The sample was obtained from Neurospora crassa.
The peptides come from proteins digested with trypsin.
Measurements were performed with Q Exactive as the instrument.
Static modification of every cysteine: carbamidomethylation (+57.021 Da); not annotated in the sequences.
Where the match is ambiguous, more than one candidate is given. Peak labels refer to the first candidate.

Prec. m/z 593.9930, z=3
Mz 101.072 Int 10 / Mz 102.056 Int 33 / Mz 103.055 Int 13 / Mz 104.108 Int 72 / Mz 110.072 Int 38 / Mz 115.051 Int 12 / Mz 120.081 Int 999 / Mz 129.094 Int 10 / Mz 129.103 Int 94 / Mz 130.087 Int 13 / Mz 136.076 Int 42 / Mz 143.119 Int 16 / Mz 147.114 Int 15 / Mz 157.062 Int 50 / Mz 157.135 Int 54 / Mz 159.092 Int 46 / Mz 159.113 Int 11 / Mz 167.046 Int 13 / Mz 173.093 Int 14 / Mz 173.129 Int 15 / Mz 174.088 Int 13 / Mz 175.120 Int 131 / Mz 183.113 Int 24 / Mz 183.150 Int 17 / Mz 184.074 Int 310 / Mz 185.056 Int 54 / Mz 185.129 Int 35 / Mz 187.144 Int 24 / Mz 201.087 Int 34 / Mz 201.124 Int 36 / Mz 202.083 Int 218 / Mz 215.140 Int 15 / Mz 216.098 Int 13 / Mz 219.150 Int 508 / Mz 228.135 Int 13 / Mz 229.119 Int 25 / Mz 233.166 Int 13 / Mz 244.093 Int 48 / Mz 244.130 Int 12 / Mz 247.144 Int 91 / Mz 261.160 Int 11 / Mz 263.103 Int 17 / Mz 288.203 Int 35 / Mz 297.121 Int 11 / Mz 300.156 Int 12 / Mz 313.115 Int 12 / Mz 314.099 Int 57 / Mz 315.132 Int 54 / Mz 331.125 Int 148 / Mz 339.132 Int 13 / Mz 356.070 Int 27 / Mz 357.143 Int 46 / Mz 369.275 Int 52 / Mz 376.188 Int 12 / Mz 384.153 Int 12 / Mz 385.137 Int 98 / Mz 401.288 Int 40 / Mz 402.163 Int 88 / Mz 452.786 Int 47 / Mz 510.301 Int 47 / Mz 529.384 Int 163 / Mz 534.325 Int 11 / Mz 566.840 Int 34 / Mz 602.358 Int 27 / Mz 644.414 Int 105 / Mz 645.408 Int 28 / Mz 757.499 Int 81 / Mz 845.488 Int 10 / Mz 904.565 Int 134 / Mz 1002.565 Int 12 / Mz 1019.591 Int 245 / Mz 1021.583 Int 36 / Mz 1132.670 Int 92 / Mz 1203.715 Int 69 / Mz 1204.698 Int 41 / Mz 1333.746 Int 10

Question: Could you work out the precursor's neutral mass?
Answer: Computed: 1778.957 Da. Method: (m/z − 1.00728) × 3.

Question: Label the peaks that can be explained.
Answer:
m/z 175.120: y1
m/z 288.203: y2
m/z 401.288: y3
m/z 529.384: y4
m/z 644.414: y5
m/z 757.499: y6
m/z 904.565: y7
m/z 452.786: y7++
m/z 1019.591: y8
m/z 510.301: y8++
m/z 1132.670: y9
m/z 566.840: y9++
m/z 1203.715: y10
m/z 602.358: y10++
m/z 247.144: b2
m/z 1002.565: y8-NH3
m/z 219.150: a2
m/z 157.135: int(AI-CO)
m/z 173.093: int(EA-CO)
m/z 174.088: int(SN-CO)
m/z 184.074: int(SN-H2O)
m/z 185.129: int(AI)
m/z 201.087: int(EA)
m/z 201.124: int(ID-CO)
m/z 202.083: int(SN)
m/z 216.098: int(NE-CO)
m/z 229.119: int(ID)
m/z 233.166: int(FL-CO)
m/z 244.093: int(NE)
m/z 244.130: int(DK)
m/z 261.160: int(FL)
m/z 263.103: int(DF)
m/z 297.121: int(NEA-H2O)
m/z 300.156: int(AID)
m/z 313.115: int(SNE-H2O)
m/z 315.132: int(NEA)
m/z 331.125: int(SNE)
m/z 376.188: int(IDF)
m/z 402.163: int(SNEA)
m/z 102.056: imm. E
m/z 120.081: imm. F

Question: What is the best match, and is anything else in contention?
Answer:
* FVSNEAIDFLDKLLR, confident, 99%

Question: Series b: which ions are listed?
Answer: b2.

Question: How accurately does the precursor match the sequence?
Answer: By calculation the m/z is 593.9928, which means an error of +0.3 ppm.

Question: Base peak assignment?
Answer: It is imm. F at m/z 120.081: the immonium ion of phenylalanine.